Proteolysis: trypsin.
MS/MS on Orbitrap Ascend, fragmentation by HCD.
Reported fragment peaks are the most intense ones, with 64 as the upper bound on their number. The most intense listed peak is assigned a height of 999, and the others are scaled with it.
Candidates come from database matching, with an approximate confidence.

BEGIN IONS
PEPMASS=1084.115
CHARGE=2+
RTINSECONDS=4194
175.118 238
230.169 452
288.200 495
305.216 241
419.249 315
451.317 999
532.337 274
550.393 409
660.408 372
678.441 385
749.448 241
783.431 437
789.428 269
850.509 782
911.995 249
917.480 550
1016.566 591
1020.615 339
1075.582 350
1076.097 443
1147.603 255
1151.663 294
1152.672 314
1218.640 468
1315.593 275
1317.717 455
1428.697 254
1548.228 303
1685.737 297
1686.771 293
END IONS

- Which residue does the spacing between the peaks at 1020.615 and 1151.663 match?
  The gap equals 131.048 and corresponds to methionine (M), which has a residue mass of 131.040.

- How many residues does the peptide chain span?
  It contains 14 residues.

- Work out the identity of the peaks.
  451.317: y1 +K[+304.2071] | 550.393: y2 +V | 678.441: y3 +Q | 1020.615: y7 | 1151.663: y8 +M | 419.249: b1 +[+304.2071]-N | 532.337: b2 +L | 660.408: b3 +Q | 789.428: b4 +E | 917.480: b5 +Q | 1016.566: b6 +V | 1147.603: b7 +M | 1218.640: b8 +A | 1317.717: b9 +V | 1152.672: y8 isotope

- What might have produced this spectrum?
  [+304.2071]-NLQEQVMAVTAQVK[+304.2071], 0.99

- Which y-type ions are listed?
  y1, y2, y3, y7 and y8.

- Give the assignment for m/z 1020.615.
  m/z 1020.615 corresponds to y7, i.e. the last 7 residues (AVTAQVK), charge 1+.

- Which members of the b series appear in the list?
  b1, b2, b3, b4, b5, b6, b7, b8 and b9.